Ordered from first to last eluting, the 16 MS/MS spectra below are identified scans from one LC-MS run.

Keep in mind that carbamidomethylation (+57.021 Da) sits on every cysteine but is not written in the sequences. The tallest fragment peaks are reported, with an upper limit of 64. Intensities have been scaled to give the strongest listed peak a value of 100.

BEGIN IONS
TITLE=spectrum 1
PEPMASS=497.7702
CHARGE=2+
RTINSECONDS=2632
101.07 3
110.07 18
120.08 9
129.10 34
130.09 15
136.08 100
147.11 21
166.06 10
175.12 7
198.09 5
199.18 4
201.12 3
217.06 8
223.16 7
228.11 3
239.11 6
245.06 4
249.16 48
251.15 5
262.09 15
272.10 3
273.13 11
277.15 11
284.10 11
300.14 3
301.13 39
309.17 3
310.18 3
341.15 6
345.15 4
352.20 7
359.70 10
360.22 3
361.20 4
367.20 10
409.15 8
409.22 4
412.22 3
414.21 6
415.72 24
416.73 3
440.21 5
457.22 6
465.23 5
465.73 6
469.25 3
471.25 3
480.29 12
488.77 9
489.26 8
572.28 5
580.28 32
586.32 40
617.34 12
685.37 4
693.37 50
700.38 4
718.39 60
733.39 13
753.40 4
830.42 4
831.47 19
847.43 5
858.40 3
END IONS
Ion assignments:
147.11 → y1 +K
310.18 → y2 +Y
367.20 → y3 +G
480.29 → y4 +L
617.34 → y5 +H
309.17 → y5(2+)
718.39 → y6 +T
359.70 → y6(2+)
831.47 → y7 +L
277.15 → b2 +YL
685.37 → b6
129.10 → y1-H2O
130.09 → y1-NH3
700.38 → y6-H2O
830.42 → b7-H2O
415.72 → b7-H2O(2+)
249.16 → a2
488.77 → prec-H2O(2+)
489.26 → prec-NH3(2+)
223.16 → internal HL-CO
239.11 → internal TH
251.15 → internal HL
352.20 → internal LTH
409.22 → internal THLG
110.07 → imm(H)
136.08 → imm(Y)
Top hit: YLTHLGYK
Chance of being right: 99%
Likely also present: M[Oxidation]NFPENVK [z=2] - b2 262.09, b3 409.15, y5 586.32, y6 733.39, y7 847.43

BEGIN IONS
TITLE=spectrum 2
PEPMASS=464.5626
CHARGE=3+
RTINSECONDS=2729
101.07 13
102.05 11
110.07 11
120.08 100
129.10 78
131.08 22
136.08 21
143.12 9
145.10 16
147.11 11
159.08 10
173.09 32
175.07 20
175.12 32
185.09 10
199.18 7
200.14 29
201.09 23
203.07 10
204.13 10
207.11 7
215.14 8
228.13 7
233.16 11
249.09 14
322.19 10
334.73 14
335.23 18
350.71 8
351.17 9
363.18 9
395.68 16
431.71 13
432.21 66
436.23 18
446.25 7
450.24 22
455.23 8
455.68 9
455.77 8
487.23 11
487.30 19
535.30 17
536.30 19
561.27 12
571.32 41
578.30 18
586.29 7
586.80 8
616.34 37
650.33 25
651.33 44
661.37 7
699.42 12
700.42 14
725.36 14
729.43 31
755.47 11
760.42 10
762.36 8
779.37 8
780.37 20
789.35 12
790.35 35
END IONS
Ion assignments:
175.12 → y1 +R
487.23 → y8(2+)
159.08 → b2 +SA
536.30 → y4-H2O
455.23 → y8-CH4SO(2+)
586.29 → b6-H2O
131.08 → a2
102.05 → imm(E)
110.07 → imm(H)
120.08 → imm(F)
Top hit: SAFLANM[Oxidation]SHEIR
Chance of being right: 85%
Likely also present: M[Oxidation]EDVNFR [z=2] - y2 322.19, y3 436.23, y4 535.30, y5 650.33, y6 779.37

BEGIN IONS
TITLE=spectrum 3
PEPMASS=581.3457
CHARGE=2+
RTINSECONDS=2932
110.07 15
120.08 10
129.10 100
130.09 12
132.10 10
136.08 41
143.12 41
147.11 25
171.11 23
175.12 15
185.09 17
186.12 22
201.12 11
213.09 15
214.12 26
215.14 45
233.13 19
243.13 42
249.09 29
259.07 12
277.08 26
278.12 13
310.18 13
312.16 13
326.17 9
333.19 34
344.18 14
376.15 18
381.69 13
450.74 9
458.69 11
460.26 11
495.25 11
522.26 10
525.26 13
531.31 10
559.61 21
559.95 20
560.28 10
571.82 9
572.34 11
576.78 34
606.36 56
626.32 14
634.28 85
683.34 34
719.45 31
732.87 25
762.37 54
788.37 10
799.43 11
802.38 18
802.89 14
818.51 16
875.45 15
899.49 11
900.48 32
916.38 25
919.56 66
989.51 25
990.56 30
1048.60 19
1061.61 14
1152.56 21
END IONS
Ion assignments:
147.11 → y1 +K
606.36 → y5
719.45 → y6 +L
818.51 → y7 +V
919.56 → y8 +T
1048.60 → y9 +E
243.13 → b2 +IE
344.18 → b3 +T
129.10 → y1-H2O
130.09 → y1-NH3
326.17 → b3-H2O
215.14 → a2
572.34 → prec-H2O(2+)
136.08 → imm(Y)
Top hit: IETVLPAYKK
Chance of being right: 98%
Likely also present: M[Oxidation]EVNVYNIKGEDTGR [z=3] - y1 175.12, b2 277.08, y3 333.19, b3 376.15, y6 634.28, y7 762.37, y10 1152.56

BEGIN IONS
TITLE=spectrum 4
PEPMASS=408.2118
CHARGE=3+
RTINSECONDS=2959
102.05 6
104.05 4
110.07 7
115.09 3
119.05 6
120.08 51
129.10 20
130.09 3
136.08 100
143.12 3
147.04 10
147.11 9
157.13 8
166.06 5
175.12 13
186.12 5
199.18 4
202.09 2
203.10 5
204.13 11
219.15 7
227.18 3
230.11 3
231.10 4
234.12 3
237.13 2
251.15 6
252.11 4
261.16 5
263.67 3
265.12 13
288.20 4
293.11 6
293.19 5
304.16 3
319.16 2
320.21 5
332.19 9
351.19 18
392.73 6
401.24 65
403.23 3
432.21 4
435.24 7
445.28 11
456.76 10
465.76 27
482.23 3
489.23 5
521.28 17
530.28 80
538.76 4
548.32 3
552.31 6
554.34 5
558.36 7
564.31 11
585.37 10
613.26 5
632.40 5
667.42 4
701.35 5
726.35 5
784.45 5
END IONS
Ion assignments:
175.12 → y1 +R
435.24 → y3 +PY
548.32 → y4 +I
401.24 → y6(2+) +PR
465.76 → y7(2+) +E
530.28 → y8(2+) +E
293.11 → b2 +YE
784.45 → y6-NH3
392.73 → y6-NH3(2+)
456.76 → y7-H2O(2+)
521.28 → y8-H2O(2+)
265.12 → a2
102.05 → imm(E)
136.08 → imm(Y)
Top hit: YEEPRIPYR
Chance of being right: 99%
Likely also present: FVNHLMYDGK [z=3] - y1 147.11, y2 204.13, y3 319.16, y4 482.23, y5 613.26, y6 726.35

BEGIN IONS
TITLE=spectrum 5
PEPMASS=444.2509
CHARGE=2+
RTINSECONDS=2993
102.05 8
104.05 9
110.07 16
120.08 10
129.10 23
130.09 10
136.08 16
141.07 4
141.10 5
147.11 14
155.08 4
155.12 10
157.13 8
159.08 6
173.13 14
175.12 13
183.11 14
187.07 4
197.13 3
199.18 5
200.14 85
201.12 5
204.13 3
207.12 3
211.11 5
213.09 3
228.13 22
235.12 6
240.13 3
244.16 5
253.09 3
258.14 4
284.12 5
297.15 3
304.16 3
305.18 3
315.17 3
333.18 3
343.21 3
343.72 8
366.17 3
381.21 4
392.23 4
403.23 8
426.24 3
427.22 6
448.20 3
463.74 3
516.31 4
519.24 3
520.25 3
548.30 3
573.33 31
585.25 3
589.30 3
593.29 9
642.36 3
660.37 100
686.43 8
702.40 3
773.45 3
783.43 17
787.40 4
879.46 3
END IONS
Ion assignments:
175.12 → y1 +R
304.16 → y2 +E
403.23 → y3 +V
516.31 → y4 +L
573.33 → y5 +G
660.37 → y6 +S
773.45 → y7 +L
228.13 → b2 +NL
315.17 → b3 +S
642.36 → y6-H2O
211.11 → b2-NH3
297.15 → b3-H2O
200.14 → a2
173.13 → internal LS-CO
183.11 → internal LS-H2O
201.12 → internal LS
240.13 → internal LSG-H2O
258.14 → internal LSG
102.05 → imm(E)
Top hit: NLSGLVER
Chance of being right: 99%

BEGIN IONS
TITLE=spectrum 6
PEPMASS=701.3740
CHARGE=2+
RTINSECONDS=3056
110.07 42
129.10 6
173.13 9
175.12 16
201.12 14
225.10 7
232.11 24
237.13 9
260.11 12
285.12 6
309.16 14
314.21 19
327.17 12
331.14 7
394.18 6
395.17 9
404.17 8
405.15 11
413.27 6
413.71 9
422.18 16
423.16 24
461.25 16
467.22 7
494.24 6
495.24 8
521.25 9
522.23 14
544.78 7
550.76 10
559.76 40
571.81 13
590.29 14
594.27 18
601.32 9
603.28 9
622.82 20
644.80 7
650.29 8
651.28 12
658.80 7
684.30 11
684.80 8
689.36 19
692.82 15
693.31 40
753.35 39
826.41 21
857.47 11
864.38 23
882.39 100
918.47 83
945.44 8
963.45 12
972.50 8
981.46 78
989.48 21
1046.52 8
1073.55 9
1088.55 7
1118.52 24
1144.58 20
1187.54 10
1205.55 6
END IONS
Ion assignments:
175.12 → y1 +R
689.36 → y7
826.41 → y8 +H
413.71 → y8(2+)
989.48 → y9 +Y
495.24 → y9(2+)
1088.55 → y10 +V
544.78 → y10(2+)
601.32 → y11(2+) +L
201.12 → b2 +SI
314.21 → b3 +L
413.27 → b4 +V
173.13 → a2
110.07 → imm(H)
Top hit: SILVYHGAADTVR
Chance of being right: 99%

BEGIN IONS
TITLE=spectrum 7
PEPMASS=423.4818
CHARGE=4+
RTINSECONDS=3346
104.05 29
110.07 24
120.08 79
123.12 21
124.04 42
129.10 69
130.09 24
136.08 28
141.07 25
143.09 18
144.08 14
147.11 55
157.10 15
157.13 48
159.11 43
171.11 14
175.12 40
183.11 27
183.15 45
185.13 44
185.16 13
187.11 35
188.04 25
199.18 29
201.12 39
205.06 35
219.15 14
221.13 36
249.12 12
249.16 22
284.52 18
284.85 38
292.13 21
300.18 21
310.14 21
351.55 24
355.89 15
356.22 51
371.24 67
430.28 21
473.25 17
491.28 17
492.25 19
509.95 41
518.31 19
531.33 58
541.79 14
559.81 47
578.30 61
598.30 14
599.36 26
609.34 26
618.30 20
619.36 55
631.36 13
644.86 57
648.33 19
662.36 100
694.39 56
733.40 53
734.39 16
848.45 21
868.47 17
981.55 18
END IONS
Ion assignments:
147.11 → y1 +K
868.47 → y7
981.55 → y8 +L
491.28 → y8(2+)
559.81 → y9(2+) +H
609.34 → y10(2+) +V
644.86 → y11(2+) +A
694.39 → y12(2+) +V
157.10 → b2 +VG
130.09 → y1-NH3
201.12 → y2-NH3
129.10 → a2
104.05 → imm(M)
110.07 → imm(H)
120.08 → imm(F)
136.08 → imm(Y)
Top hit: VGM[Oxidation]VAVHLYRPFSAK
Chance of being right: 99%

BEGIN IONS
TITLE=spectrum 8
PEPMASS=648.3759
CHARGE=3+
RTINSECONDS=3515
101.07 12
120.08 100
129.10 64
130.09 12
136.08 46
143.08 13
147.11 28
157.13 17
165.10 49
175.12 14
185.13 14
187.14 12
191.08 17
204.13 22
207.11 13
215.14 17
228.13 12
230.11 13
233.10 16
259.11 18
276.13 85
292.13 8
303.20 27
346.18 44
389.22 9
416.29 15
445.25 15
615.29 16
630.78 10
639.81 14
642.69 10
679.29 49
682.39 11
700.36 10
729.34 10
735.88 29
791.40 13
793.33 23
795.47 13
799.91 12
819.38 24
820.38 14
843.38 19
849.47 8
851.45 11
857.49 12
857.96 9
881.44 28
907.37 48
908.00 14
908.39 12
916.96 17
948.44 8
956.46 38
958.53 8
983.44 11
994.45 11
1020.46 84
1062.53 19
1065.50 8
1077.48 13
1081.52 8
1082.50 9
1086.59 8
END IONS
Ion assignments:
147.11 → y1 +K
958.53 → y9
1086.59 → y10 +Q
908.00 → y17(2+)
857.49 → b8
849.47 → b16(2+)
129.10 → y1-H2O
130.09 → y1-NH3
642.69 → prec-NH3(3+)
101.07 → imm(Q)
Top hit: KTSTQVLVQAADLRDAVK
Chance of being right: 90%
Likely also present: FQLNNPM[Oxidation]MER [z=2] - y1 175.12, b2 276.13, b3 389.22, y5 679.29, y6 793.33, y7 907.37, y8 1020.46

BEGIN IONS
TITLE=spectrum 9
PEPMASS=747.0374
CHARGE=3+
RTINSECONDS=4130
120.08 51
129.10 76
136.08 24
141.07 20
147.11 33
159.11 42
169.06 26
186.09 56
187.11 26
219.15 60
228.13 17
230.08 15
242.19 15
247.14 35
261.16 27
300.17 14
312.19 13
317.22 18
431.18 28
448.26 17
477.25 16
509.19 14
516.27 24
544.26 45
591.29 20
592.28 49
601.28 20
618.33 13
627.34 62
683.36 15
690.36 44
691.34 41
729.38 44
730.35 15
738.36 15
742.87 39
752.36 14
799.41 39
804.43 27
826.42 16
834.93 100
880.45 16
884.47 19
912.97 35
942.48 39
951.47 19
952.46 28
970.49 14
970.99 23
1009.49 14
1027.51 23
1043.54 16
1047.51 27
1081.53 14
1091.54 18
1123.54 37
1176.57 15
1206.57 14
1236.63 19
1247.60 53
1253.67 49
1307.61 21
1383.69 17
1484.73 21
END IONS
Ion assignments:
147.11 → y1 +K
752.36 → y6
880.45 → y7 +K
1009.49 → y8 +E
1123.54 → y9 +N
1236.63 → y10 +I
1383.69 → y11 +F
1484.73 → y12 +T
742.87 → y12(2+)
799.41 → y13(2+) +L
834.93 → y14(2+) +A
884.47 → y15(2+) +V
912.97 → y16(2+) +G
970.49 → y17(2+) +D
1027.51 → y18(2+) +N
186.09 → b2 +AN
129.10 → y1-H2O
826.42 → y14-NH3(2+)
169.06 → b2-NH3
228.13 → internal GVA
120.08 → imm(F)
970.99 → y17(2+) iso1
Top hit: ANNDGVALTFINEKEQSNFK
Chance of being right: 99%

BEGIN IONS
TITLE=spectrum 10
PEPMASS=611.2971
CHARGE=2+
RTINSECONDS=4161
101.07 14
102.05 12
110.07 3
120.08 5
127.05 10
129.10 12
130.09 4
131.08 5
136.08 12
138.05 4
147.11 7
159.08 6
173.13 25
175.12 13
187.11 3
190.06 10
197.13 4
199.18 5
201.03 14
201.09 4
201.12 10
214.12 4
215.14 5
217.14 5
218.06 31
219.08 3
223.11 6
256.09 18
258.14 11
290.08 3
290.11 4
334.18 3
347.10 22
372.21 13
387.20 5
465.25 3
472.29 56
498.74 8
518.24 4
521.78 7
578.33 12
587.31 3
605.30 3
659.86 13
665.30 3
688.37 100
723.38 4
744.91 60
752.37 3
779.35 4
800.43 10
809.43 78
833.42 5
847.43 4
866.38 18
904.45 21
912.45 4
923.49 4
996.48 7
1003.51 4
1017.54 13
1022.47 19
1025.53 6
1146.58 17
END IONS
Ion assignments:
175.12 → y1 +R
605.30 → y5
833.42 → y7 +EV
1003.51 → y9 +AV
219.08 → b2 +AM[Oxidation]
290.11 → b3 +A
518.24 → b5 +VE
102.05 → imm(E)
120.08 → imm(F)
Top hit: AM[Oxidation]AVEVPADFR
Chance of being right: 90%

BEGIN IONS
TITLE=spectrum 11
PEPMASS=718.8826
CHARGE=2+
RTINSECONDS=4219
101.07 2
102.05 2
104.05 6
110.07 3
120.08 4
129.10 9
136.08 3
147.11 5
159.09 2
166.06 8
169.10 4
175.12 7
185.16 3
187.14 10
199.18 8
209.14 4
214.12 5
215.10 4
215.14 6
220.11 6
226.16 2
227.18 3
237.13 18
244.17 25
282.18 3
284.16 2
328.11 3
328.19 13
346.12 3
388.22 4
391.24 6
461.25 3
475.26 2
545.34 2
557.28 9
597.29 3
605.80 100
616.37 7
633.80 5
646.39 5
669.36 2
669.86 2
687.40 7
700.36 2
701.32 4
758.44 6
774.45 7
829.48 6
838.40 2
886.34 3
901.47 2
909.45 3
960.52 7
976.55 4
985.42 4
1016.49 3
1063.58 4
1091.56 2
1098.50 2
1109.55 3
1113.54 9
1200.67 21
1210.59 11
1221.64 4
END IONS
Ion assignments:
175.12 → y1 +R
901.47 → y7
1016.49 → y8 +D
1113.54 → y9 +P
557.28 → y9(2+)
1210.59 → y10 +P
605.80 → y10(2+)
227.18 → b2 +II
597.29 → y10-NH3(2+)
199.18 → a2
101.07 → imm(Q)
159.09 → imm(W)
Top hit: IIPPDNQLNAWR
Chance of being right: 90%

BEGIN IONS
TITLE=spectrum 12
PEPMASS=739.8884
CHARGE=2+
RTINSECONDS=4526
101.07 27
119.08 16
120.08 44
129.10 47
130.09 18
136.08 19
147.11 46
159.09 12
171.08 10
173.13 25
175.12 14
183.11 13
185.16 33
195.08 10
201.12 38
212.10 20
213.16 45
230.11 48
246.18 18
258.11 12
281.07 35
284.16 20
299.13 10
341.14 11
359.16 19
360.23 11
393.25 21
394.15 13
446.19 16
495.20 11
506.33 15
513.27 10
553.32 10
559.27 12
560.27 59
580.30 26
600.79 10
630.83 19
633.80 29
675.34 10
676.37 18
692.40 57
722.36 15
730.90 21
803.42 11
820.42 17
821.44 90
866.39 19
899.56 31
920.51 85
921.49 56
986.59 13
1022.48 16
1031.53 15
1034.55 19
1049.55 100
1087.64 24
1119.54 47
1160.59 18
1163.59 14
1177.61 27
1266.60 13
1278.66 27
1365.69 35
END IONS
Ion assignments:
147.11 → y1 +K
246.18 → y2 +V
393.25 → y3 +F
506.33 → y4 +L
692.40 → y6 +GE
821.44 → y7 +E
920.51 → y8 +V
1049.55 → y9 +E
1177.61 → y10 +Q
1278.66 → y11 +T
1365.69 → y12 +S
201.12 → b2 +IS
559.27 → b5 +TQE
129.10 → y1-H2O
130.09 → y1-NH3
803.42 → y7-H2O
1160.59 → y10-NH3
580.30 → y10-H2O(2+)
630.83 → y11-H2O(2+)
183.11 → b2-H2O
284.16 → b3-H2O
173.13 → a2
212.10 → internal TQ-H2O
230.11 → internal TQ
258.11 → internal QE
341.14 → internal TQE-H2O
359.16 → internal TQE
360.23 → internal LFV
101.07 → imm(Q)
120.08 → imm(F)
Top hit: ISTQEVEGELFVK
Chance of being right: 99%
Source protein: Winged helix-turn-helix domain-containing protein (DW712_20690, A0A139LVP2)
Likely also present: GSTAELTSELMGGVK [z=2] - b5 446.19, y8 820.42, y10 1034.55, y11 1163.59

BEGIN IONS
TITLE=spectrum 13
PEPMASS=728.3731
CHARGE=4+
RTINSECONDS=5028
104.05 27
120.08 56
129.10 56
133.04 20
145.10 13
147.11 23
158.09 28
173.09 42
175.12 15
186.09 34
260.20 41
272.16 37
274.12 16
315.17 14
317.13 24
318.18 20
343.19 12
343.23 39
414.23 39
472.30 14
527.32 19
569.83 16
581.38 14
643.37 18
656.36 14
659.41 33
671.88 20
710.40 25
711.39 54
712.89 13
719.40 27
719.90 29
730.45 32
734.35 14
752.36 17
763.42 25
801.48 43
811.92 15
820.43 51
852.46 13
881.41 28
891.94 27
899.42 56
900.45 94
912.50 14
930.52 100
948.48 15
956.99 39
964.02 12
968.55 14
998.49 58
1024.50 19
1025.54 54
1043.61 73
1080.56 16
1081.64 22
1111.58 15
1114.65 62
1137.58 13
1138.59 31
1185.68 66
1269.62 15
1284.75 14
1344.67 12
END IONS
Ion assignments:
147.11 → y1 +K
343.23 → y3 +PV
712.89 → y13(2+)
763.42 → y14(2+) +T
820.43 → y15(2+) +N
900.45 → y16(2+) +C
956.99 → y17(2+) +L
752.36 → b7
899.42 → b8 +F
998.49 → b9 +V
1111.58 → b10 +L
129.10 → y1-H2O
811.92 → y15-NH3(2+)
891.94 → y16-NH3(2+)
948.48 → y17-NH3(2+)
734.35 → b7-H2O
881.41 → b8-H2O
272.16 → a3
120.08 → imm(F)
133.04 → imm(C(cam))
Top hit: EGIHDVTFVLCNTDNQALKESPVPVK
Chance of being right: 90%
Source protein: Cell division protein FtsZ (ftsZ, A0A412YLW5)
Likely also present: TAVAAIEAAGGSVVKL [z=2] - b2 173.09, y2 260.20, b4 343.19, b5 414.23, b6 527.32, b7 656.36, y7 659.41, y8 730.45, y9 801.48, y10 930.52, y11 1043.61, y12 1114.65, y13 1185.68, y14 1284.75

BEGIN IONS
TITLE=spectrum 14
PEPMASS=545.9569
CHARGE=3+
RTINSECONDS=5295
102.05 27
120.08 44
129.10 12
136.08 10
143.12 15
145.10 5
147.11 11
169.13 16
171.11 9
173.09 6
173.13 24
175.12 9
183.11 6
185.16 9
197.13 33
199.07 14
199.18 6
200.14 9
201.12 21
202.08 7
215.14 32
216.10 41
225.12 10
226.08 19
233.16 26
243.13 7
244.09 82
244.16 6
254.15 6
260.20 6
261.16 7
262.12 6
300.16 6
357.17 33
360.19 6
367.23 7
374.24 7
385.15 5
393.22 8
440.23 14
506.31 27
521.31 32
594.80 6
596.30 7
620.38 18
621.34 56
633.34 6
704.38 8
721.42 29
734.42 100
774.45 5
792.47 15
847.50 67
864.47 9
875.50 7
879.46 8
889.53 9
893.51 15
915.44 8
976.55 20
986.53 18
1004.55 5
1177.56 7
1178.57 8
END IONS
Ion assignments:
147.11 → y1 +K
260.20 → y2 +L
374.24 → y3 +N
521.31 → y4 +F
261.16 → y4(2+)
620.38 → y5 +V
721.42 → y6 +T
792.47 → y7 +A
893.51 → y8 +T
243.13 → b2 +EL
300.16 → b3 +G
915.44 → b9
129.10 → y1-H2O
774.45 → y7-H2O
875.50 → y8-H2O
1004.55 → y9-H2O
225.12 → b2-H2O
596.30 → b6-H2O
102.05 → a1
215.14 → a2
120.08 → imm(F)
Top hit: ELGLNSETATVFNLK
Chance of being right: 99%
Likely also present: NEIIDIFAR [z=2] - y1 175.12, b2 244.09, b3 357.17, y3 393.22, y4 506.31, y5 621.34, y6 734.42, y7 847.50, y8 976.55

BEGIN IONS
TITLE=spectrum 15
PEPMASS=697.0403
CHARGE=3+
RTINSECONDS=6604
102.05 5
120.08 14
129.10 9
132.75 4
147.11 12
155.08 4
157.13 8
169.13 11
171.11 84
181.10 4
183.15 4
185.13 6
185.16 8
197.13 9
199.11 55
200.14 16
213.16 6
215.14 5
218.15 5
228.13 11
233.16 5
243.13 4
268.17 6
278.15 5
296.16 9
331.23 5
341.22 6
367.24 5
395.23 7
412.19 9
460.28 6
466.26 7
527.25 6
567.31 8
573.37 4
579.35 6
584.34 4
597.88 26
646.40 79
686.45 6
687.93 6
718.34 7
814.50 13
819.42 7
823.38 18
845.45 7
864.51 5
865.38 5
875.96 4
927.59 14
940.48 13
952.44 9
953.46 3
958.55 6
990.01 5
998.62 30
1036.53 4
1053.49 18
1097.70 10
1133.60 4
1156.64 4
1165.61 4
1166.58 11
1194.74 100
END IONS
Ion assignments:
147.11 → y1 +K
845.45 → y7
958.55 → y8 +L
1156.64 → y10 +PT
185.13 → b2 +AL
819.42 → b8
129.10 → y1-H2O
157.13 → a2
102.05 → imm(E)
120.08 → imm(F)
Top hit: ALFGETISNPTLEVLDIEK
Chance of being right: 90%
Source protein: O-acetylhomoserine aminocarboxypropyltransferase/cysteine synthase (DWX27_17715, A0A3E4KQE8)
Likely also present: TPPVAIQLLELAK [z=2] - b2 199.11, y2 218.15, b3 296.16, y3 331.23, b4 395.23, y4 460.28, b5 466.26, b6 579.35, y6 686.45, y7 814.50, y8 927.59, y9 998.62, y10 1097.70, y11 1194.74

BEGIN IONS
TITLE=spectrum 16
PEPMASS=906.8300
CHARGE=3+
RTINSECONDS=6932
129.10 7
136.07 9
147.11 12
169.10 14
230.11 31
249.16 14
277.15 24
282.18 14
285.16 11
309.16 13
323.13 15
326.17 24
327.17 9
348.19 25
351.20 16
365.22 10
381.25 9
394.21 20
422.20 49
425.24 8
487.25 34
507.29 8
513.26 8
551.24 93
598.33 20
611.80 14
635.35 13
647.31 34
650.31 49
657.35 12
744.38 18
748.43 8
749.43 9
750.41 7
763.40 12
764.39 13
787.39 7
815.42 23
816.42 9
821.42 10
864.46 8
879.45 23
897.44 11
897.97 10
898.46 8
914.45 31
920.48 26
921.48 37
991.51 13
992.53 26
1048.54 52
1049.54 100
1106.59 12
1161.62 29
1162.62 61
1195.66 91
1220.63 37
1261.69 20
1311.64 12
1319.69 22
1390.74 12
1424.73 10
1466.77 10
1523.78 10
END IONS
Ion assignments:
147.11 → y1 +K
487.25 → y4 +PNE
657.35 → y6 +GL
744.38 → y7 +S
815.42 → y8 +A
1195.66 → y12
598.33 → y12(2+)
285.16 → b3 +NGI
513.26 → b5 +EV
914.45 → b8 +QCL
1311.64 → b13
1424.73 → b14 +L
1523.78 → b15 +V
129.10 → y1-H2O
230.11 → internal GAT
282.18 → internal PAL
381.25 → internal ALVP
Top hit: NGIEVQCLPGATALVPALVASGLPNEK
Chance of being right: 90%
Source protein: Ribosomal RNA small subunit methyltransferase I (rsmI, A0A412YFQ4)

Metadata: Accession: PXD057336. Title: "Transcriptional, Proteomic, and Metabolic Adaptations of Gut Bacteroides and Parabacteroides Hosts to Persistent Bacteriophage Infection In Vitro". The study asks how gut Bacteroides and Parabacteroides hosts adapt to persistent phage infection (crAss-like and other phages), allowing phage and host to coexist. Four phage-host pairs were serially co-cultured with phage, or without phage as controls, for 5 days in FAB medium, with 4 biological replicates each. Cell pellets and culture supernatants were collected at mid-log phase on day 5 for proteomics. Pellets and lyophilized supernatants were lysed in SDS/TEAB, reduced with DTT, alkylated with IAA and trypsin-digested on S-Trap columns. 1D nanoLC-MS/MS ran on a 75 cm C18 column with a 140 min gradient on an Orbitrap Exploris 480, top-15 DDA. The digesting enzyme was trypsin. Acquisition: HCD on Orbitrap Exploris 480.